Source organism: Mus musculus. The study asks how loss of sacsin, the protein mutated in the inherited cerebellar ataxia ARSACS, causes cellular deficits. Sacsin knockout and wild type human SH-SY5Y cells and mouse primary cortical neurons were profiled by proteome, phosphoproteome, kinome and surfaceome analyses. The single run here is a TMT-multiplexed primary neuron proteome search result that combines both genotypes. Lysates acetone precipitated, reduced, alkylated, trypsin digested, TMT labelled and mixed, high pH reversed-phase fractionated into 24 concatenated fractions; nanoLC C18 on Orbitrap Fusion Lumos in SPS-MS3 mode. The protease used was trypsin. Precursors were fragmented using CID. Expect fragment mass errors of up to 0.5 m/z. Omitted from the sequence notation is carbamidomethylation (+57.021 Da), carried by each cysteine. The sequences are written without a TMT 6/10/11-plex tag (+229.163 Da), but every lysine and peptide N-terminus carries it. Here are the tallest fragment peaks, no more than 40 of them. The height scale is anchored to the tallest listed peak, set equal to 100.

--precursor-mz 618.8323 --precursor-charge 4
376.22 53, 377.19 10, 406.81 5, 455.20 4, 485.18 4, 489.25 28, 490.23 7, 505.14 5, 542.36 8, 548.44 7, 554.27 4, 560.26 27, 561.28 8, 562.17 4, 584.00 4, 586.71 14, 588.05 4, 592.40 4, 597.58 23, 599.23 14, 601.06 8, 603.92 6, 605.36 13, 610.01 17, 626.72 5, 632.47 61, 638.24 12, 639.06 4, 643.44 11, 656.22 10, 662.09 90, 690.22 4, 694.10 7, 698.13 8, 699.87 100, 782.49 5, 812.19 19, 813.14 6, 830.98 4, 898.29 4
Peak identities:
376.22  y1
377.19  y1 13C
489.25  y2
490.23  y2 13C
542.36  y3-H2O
560.26  y3
561.28  y3 13C
603.92  y9^2+
782.49  y12^2+
812.19  b5
813.14  b5 13C
830.98  y13^2+
Best hit: LEPENPPPYEEAMSVALK, 90%
Modifications: only the fixed ones; Elemental formula: C106[13C]8H180N22[15N]2O34S; Theoretical neutral mass: 2471.3024 Da; Precursor mass error: -0.9 ppm; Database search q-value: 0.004; Protein match: Reticulon-4 (Rtn4, Q99P72); Taxon: Mus musculus; Neutral mass: 2471.300 Da; Residues whose order the peaks leave open: L1-N5, P7-Y9, E10-V15